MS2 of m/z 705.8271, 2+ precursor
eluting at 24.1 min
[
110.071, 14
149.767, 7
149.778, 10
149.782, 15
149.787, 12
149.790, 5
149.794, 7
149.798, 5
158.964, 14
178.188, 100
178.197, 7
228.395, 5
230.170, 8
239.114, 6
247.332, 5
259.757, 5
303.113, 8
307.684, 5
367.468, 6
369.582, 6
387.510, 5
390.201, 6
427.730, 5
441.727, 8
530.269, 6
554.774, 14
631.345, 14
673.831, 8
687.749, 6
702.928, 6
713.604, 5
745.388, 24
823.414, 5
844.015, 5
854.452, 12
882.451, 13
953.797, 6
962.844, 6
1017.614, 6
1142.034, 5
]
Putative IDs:
  [TMT6plex]-C[Carbamidomethyl]LQNHPEHM[Oxidation] (prob. 0.65)
  [TMT6plex]-C[Carbamidomethyl]LQNHPEH[Oxidation]M (prob. 0.30)
Same sequence; the site is what is uncertain.
Protein match: Glycerol-3-phosphate dehydrogenase [NAD(+)], cytoplasmic (GPD1, P21695); Protein positions: 341-349; Observed mass: 1409.640 Da
Identified fragments (best match):
[
110.071, 14 immonium H
149.767, 7 unassigned
149.778, 10 unassigned
149.782, 15 unassigned
149.787, 12 unassigned
149.790, 5 unassigned
149.794, 7 unassigned
149.798, 5 unassigned
158.964, 14 unassigned
178.188, 100 unassigned
178.197, 7 unassigned
228.395, 5 unassigned
230.170, 8 tag ion
239.114, 6 y2-CH4SO
247.332, 5 unassigned
259.757, 5 unassigned
303.113, 8 y2
307.684, 5 unassigned
367.468, 6 unassigned
369.582, 6 unassigned
387.510, 5 unassigned
390.201, 6 b1
427.730, 5 unassigned
441.727, 8 b5^2+
530.269, 6 unassigned
554.774, 14 b7^2+
631.345, 14 b3
673.831, 8 parent-CH4SO^2+
687.749, 6 unassigned
702.928, 6 unassigned
713.604, 5 unassigned
745.388, 24 b4
823.414, 5 unassigned
844.015, 5 unassigned
854.452, 12 a5
882.451, 13 b5
953.797, 6 unassigned
962.844, 6 unassigned
1017.614, 6 unassigned
1142.034, 5 unassigned
]

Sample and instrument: Source species: Homo sapiens. Digestion of the proteins employed trypsin. The mass spectrometer used was Q Exactive, with HCD as the fragmentation method.